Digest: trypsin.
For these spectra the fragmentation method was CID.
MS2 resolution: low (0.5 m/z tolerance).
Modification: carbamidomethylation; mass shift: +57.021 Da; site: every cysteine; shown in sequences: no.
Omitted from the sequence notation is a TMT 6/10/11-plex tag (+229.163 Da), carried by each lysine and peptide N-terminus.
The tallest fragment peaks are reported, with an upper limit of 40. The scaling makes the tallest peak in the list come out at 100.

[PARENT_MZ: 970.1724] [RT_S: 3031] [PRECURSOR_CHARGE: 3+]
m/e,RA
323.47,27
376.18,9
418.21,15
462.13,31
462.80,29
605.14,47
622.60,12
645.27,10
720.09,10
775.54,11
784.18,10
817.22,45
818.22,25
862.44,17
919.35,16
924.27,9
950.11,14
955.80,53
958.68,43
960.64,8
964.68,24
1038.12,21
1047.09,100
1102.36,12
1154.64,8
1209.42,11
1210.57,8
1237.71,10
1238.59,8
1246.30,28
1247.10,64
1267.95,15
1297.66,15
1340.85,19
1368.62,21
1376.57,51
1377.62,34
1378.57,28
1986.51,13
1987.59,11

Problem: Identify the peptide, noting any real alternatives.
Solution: STPSSQPSANGVQTEGLDYDRLK (prob. 99%)

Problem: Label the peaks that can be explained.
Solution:
* 323.47 = y3^2
* 376.18 = y1
* 418.21 = b2
* 462.13 = y5^2
* 605.14 = y8^2
* 622.60 = b11^2
* 645.27 = y3
* 720.09 = y10^2
* 784.18 = y11^2
* 817.22 = b6
* 818.22 = b6 13C
* 862.44 = y13^2
* 919.35 = y14^2
* 1246.30 = y21^2

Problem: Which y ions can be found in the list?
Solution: y1, y3, y5, y8, y10, y11, y13, y14 and y21.

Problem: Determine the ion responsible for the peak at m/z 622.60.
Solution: Ion b11^2 is the peak at m/z 622.60: the first 11 residues (STPSSQPSANG), charge 2+.

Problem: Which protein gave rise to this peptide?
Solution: Protein enabled homolog (Enah, Q03173), residues 748 to 770.

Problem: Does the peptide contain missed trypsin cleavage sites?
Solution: missed=1; after R21.